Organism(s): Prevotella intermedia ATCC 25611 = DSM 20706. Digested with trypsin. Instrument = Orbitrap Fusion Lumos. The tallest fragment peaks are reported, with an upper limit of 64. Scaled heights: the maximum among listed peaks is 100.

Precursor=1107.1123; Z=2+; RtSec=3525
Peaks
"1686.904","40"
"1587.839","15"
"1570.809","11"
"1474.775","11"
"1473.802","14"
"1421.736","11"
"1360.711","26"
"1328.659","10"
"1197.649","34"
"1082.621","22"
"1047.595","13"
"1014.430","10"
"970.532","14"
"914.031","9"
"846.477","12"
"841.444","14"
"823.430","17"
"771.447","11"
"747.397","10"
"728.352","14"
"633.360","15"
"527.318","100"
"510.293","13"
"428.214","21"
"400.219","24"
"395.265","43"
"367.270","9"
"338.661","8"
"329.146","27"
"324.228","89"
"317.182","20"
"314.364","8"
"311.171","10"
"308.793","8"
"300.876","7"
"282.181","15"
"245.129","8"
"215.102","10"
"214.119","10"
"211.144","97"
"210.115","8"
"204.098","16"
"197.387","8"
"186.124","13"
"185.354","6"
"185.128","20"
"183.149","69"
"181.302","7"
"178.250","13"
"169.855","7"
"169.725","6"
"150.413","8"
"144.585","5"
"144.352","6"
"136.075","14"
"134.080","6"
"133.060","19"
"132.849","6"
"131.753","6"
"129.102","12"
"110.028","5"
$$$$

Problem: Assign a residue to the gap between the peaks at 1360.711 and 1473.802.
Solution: The interval measures 113.091 and matches leucine or isoleucine (L/I), residue mass 113.084.

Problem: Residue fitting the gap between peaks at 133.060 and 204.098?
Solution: It works out to 71.038, which fits alanine (A) (residue mass 71.037).

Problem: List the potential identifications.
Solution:
- GGVDVAQTLKLDYINVPILAN (prob. 0.99)

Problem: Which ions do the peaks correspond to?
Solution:
133.060 → y1
204.098 → y2
317.182 → y3
527.318 → y5
214.119 → b3
329.146 → b4
428.214 → b5
728.352 → b8
841.444 → b9
1082.621 → b11
1197.649 → b12
1360.711 → b13
1473.802 → b14
1587.839 → b15
1686.904 → b16
510.293 → y5-NH3
823.430 → b9-H2O
1570.809 → b15-NH3
186.124 → a3
400.219 → a5
183.149 → int. PI-CO
185.128 → int. LA
211.144 → int. PI
215.102 → int. VD
311.171 → int. NVP
324.228 → int. PIL
395.265 → int. PILA
136.075 → imm. Y

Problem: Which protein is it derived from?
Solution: Outer membrane protein beta-barrel domain-containing protein (CTI18_09685, A0A2G8I6R5), residues 85 to 105 (shared; other genes: 9).

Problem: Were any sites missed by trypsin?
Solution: Total missed: 1 (after K10).

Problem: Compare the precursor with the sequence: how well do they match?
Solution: Computed m/z 1107.1124, giving -0.1 ppm error.